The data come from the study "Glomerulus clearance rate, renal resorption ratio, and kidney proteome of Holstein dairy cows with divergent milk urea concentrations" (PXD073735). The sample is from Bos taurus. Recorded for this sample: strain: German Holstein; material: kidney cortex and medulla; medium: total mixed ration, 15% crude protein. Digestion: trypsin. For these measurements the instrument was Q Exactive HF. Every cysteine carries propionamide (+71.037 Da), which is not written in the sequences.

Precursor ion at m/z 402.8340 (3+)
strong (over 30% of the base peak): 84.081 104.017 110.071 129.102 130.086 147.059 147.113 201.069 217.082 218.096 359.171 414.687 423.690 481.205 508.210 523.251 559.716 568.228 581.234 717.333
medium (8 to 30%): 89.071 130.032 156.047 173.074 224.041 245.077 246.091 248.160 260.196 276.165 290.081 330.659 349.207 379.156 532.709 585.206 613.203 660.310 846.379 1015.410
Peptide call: ACDEGHCTTK
Probability correct: 99%
PTMs: only the fixed ones; Elemental formula: C46H75N15O19S2; Precursor error: -0.3 ppm; Share of listed intensity explained: 67%; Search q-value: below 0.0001; Organism: Bos taurus
Assigned peaks:
84.081,Imm-K-NH3
110.071,Imm-H
129.102,y1-H2O
130.086,y1-NH3
147.113,y1
217.082,DE-CO internal
218.096,a2
245.077,DE internal
246.091,b2
248.160,y2
290.081,CD internal
330.659,y5++
349.207,y3
359.171,y6++
379.156,y9+++
414.687,y7-H2O++
423.690,y7++
481.205,y8++
523.251,y4
559.716,y9-NH3++
568.228,y9++
660.310,y5
717.333,y6
846.379,y7